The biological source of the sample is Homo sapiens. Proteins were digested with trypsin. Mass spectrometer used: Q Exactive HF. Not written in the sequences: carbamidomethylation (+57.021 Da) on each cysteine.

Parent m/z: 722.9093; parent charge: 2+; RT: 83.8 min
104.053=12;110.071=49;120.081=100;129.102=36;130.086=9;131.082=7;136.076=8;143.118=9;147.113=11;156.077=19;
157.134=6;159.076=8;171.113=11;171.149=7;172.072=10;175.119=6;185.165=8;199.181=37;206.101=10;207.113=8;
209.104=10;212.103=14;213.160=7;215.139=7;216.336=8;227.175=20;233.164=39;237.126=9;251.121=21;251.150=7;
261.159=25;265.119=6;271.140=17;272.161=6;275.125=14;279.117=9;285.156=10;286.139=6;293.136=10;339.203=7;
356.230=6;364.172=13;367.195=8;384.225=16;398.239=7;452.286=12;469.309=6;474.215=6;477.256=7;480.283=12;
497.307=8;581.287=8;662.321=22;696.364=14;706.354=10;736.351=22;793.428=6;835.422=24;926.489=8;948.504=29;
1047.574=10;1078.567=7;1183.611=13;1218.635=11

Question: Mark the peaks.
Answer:
- y1 +H, 156.077
- y2 +H, 293.136
- y3 +A, 364.172
- y4 +L, 477.256
- y6 +CV, 736.351
- y7 +V, 835.422
- y8 +L, 948.504
- y9 +V, 1047.574
- y11 +GN, 1218.635
- b2 +LL, 227.175
- b4 +GN, 398.239
- b5 +V, 497.307
- y2-H2O, 275.125
- b5-NH3, 480.283
- a2, 199.181
- a5, 469.309
- internal GNV, 271.140
- internal LGN, 285.156
- internal LGNV, 384.225
- immonium H, 110.071

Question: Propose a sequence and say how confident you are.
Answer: LLGNVLVCVLAHH
ID confidence: 99%